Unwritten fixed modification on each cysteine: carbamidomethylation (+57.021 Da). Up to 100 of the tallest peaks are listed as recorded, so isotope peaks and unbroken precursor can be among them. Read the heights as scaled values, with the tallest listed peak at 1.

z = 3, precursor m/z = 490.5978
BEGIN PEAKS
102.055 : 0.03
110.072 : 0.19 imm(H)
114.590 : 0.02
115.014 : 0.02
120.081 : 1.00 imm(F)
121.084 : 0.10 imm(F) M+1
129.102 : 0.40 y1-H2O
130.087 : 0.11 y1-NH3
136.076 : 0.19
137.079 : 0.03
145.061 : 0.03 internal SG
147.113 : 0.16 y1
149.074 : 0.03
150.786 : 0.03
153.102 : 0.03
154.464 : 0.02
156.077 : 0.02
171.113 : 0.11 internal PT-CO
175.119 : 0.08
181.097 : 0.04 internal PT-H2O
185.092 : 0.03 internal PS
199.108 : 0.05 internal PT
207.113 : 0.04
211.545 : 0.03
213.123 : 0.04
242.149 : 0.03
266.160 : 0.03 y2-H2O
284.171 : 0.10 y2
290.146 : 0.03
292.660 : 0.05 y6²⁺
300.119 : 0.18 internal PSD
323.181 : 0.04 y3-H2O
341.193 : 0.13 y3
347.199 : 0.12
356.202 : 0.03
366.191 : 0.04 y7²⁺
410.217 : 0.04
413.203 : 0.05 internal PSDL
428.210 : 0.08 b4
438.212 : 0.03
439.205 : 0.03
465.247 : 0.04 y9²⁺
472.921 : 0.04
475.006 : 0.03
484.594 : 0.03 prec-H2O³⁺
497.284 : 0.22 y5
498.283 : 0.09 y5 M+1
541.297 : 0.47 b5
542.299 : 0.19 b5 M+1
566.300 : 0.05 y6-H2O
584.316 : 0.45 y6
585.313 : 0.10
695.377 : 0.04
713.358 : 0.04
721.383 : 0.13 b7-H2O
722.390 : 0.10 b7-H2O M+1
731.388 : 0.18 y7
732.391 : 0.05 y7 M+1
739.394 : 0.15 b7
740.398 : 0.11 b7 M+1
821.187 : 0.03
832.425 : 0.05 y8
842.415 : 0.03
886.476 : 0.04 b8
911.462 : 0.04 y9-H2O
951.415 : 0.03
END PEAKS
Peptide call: KPSDLPTFSGVGHK
Posterior probability: 99%
Molecular formula: C66H104N18O20
Monoisotopic mass: 1468.7674 Da
Mass error: +2.8 ppm
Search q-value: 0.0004
Protein's organism: Mus musculus
Observed mass: 1468.772 Da

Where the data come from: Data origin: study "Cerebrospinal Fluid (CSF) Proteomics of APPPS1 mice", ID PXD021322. Organism of origin: Mus musculus. Conditions of this sample: material: cerebrospinal fluid; time: adult. Cleavage enzyme: trypsin. Mass spectrometer: Q Exactive. Fragmentation method: HCD.